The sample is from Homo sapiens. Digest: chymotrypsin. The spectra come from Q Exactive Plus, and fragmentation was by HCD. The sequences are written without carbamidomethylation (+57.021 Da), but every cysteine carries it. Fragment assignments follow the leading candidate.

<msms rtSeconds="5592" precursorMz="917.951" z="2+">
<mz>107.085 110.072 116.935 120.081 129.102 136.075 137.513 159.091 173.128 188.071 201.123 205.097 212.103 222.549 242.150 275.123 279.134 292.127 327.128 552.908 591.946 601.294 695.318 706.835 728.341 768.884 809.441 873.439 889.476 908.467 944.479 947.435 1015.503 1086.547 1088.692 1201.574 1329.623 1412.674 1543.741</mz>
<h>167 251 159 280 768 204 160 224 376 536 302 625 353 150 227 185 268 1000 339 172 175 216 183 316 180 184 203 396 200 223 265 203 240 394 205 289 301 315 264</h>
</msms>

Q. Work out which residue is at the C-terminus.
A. Tryptophan, W.

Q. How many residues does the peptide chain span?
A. Length: 17 residues.

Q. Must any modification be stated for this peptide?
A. No reportable modification.

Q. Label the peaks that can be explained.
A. 205.097 is y1 +W; 292.127 is y2 +S; 873.439 is b7; 944.479 is b8 +A; 1015.503 is b9 +A; 1086.547 is b10 +A; 1201.574 is b11 +D; 601.294 is b11++; 1329.623 is b13 +GA; 1543.741 is b15 +TI; 1412.674 is b14-H2O; 706.835 is b14-H2O++; 173.128 is internal-IS-CO; 201.123 is internal-IS; 136.075 is imm Y; 159.091 is imm W

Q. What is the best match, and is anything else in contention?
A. VRLPEYDAAADGATISW [99%]